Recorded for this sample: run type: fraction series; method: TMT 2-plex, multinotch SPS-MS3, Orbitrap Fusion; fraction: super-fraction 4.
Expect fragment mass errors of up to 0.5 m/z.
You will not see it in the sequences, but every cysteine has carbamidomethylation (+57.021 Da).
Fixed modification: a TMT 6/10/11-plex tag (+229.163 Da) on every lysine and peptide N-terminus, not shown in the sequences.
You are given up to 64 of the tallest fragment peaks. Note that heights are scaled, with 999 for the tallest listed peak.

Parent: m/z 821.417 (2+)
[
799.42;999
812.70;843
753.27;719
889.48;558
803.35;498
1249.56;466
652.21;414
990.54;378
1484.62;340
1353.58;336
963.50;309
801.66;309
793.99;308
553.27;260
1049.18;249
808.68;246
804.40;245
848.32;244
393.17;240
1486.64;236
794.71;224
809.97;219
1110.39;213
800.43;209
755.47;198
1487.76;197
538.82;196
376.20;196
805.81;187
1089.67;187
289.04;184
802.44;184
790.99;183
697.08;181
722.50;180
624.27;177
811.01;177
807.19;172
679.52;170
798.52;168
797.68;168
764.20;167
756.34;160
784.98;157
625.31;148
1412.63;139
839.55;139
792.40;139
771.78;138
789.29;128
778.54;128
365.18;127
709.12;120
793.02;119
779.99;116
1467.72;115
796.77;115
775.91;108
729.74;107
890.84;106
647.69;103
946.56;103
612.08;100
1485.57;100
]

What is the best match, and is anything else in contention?
YCVTPIFNENR
Chance of being right: 0.99

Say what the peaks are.
289.04 y2
679.52 y5
792.40 y6
889.48 y7
990.54 y8
1089.67 y9
1249.56 y10
393.17 b1
553.27 b2
652.21 b3
753.27 b4
963.50 b6
1110.39 b7
1353.58 b9
1467.72 b10
365.18 a1
624.27 a3
812.70 prec-H2O++

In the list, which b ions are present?
b1, b2, b3, b4, b6, b7, b9 and b10.

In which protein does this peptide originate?
Probable tubulin--tyrosine ligase PBY1 (PBY1, P38254), residues 721 to 731.

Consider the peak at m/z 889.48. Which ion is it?
Peak m/z 889.48 -> y7: the last 7 residues (PIFNENR), charge 1+.